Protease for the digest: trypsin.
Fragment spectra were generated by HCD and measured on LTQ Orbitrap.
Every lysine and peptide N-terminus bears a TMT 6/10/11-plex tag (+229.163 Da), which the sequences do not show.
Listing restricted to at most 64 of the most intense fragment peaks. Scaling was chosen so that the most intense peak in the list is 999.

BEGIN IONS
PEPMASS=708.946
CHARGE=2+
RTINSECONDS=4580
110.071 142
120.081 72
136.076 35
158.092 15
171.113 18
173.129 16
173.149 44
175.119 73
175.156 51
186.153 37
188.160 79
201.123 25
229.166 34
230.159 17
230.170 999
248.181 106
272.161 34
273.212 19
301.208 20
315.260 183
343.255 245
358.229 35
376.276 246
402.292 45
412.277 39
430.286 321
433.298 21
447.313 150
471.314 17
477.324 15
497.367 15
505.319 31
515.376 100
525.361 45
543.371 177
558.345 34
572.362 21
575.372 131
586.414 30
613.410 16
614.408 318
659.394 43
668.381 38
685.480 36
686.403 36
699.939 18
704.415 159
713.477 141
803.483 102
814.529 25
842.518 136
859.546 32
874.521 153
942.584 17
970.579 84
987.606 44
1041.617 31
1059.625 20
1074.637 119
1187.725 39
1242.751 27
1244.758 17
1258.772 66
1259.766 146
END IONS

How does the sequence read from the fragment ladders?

Precursor m/z 708.946, charge 2+, neutral mass 1415.877 Da.

Here is the y series, read from the C-terminus and starting from water plus a proton (19.018):
y1 376.276: +357.258 = K(+229.16)
y2 447.313: +71.037 = A
y3 575.372: +128.059 = Q
y4 704.415: +129.043 = E
y5 803.483: +99.068 = V
y6 874.521: +71.038 = A
y7 987.606: +113.085 = L/I
y8 1074.637: +87.031 = S
The gap from the last y ion to the whole peptide (MH+) is 342.25, which corresponds to L/I with the terminal +229.16

b series, read from the N-terminus, beginning at a proton (1.007):
b1 343.255: +342.248 = L/I with the terminal +229.16
b2 430.286: +87.031 = S
b3 543.371: +113.085 = L/I
b4 614.408: +71.037 = A
b5 713.477: +99.069 = V
b6 842.518: +129.041 = E
b7 970.579: +128.061 = Q
b8 1041.617: +71.038 = A
From the final b ion to the full peptide (MH+, water subtracted): 357.26 = K(+229.16)

LSIAVEQAK matches; calculated mass 1415.875 Da. These steps cannot tell L from I.

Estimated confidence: 0.99
Fragment ions: y(1) (376.276), y(2) (447.313), y(3) (575.372), y(4) (704.415), y(5) (803.483), y(6) (874.521), y(7) (987.606), y(8) (1074.637), b(1) (343.255), b(2) (430.286), b(3) (543.371), b(4) (614.408), b(5) (713.477), b(6) (842.518), b(7) (970.579), b(8) (1041.617), y(3)-NH3 (558.345), y(4)-H2O (686.403), b(2)-H2O (412.277), b(3)-H2O (525.361), a(1) (315.260), a(2) (402.292), a(3) (515.376), a(4) (586.414), a(5) (685.480), a(6) (814.529), a(7) (942.584), prec-H2O^2 (699.939), internal-AV (171.113), internal-SI-CO (173.129), internal-SI (201.123), internal-SIA (272.161), intact tag (230.170)